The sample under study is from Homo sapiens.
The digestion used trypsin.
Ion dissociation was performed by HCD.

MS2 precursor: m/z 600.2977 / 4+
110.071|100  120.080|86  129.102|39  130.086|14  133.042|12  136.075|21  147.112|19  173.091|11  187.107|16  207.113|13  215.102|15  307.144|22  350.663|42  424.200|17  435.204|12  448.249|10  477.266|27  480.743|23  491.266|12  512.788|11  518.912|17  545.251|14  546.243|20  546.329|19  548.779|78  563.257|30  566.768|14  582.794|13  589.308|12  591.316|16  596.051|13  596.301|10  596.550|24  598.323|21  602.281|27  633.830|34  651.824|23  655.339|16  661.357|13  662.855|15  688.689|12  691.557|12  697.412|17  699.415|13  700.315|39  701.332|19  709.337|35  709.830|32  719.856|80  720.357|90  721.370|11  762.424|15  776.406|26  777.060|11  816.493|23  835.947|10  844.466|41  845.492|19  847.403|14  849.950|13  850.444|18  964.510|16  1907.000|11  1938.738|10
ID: AEVRLQFHDVAGDIFHQQC[+57.0215]K
Assignment confidence: near certain
Other candidates: none found
Elemental formula: C105H160N32O31S; Precursor mass error: -1.3 ppm; Matched intensity: 75%; Order not shown by the fragments: A1-Q6, G12-D13
Fragment assignments: [(110.071, "immonium H"), (120.080, "immonium F"), (129.102, "y(1)-H2O"), (130.086, "y(1)-NH3"), (147.112, "y(1)"), (173.091, "a(2)"), (187.107, "int. DV-CO"), (215.102, "int. DV"), (307.144, "y(2)"), (350.663, "y(5)++"), (424.200, "y(6)++"), (435.204, "y(3)"), (480.743, "y(7)++"), (491.266, "b(8)++"), (518.912, "y(13)+++"), (545.251, "y(4)-H2O"), (546.243, "y(4)-NH3"), (548.779, "b(9)++"), (563.257, "y(4)"), (566.768, "y(9)++"), (589.308, "b(10)-H2O++"), (596.051, "parent-NH3++++"), (596.301, "parent-NH3++++ isotope"), (596.550, "parent-NH3++++ 2nd isotope"), (598.323, "b(10)++"), (602.281, "y(10)++"), (633.830, "b(11)++"), (651.824, "y(11)++"), (655.339, "b(17)+++"), (697.412, "b(6)"), (700.315, "y(5)"), (709.337, "y(12)++"), (719.856, "b(13)++"), (720.357, "b(13)++ isotope"), (776.406, "b(14)++"), (844.466, "b(7)"), (847.403, "y(6)"), (849.950, "b(15)++"), (964.510, "b(8)-NH3")]